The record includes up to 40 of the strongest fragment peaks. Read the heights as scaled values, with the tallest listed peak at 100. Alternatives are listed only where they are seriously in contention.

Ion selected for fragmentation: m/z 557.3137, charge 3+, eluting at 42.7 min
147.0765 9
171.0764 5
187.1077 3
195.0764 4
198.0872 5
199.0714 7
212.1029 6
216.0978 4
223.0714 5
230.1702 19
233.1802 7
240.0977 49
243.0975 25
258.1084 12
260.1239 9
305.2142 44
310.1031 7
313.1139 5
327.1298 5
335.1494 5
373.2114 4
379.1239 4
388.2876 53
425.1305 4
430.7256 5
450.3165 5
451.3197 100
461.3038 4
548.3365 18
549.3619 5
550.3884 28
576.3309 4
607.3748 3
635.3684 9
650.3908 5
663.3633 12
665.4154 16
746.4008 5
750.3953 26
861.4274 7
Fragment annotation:
  451.3197 y1
  550.3884 y2
  665.4154 y3
  549.3619 y4 2+
  650.3908 y6 2+
  243.0975 b2
  635.3684 int. SDK[TMTpro]
  663.3633 int. DK[TMTpro]D
  750.3953 int. SDK[TMTpro]D
  305.2142 tag ion
Peptide call: [Acetyl]-AEQSDK[TMTpro]DVK[TMTpro], 99%
Modifications: acetylation on the N-terminus, a TMTpro tag on K6 and a TMTpro tag on K9
Monoisotopic mass: 1668.9180 Da
Precursor mass error: +0.8 ppm
Explained intensity: 49%
Backbone bonds with an ion: 6 of 8
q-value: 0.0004
Observed mass: 1668.919 Da
Residues whose order the peaks leave open: A1-E2, S4-D5

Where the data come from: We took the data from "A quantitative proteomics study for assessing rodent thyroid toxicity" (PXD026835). Material from Rattus norvegicus was analysed. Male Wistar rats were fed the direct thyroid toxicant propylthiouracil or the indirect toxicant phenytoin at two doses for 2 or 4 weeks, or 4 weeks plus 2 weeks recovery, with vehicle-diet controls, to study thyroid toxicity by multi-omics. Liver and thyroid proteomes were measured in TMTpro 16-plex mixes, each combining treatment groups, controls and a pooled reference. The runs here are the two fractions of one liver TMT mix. Conditions of this sample: strain: Wistar (RjHan:WI), male; material: liver; fraction: 2. Peptides were generated by digestion with trypsin. Fragmentation by HCD; spectra measured on Q Exactive HF.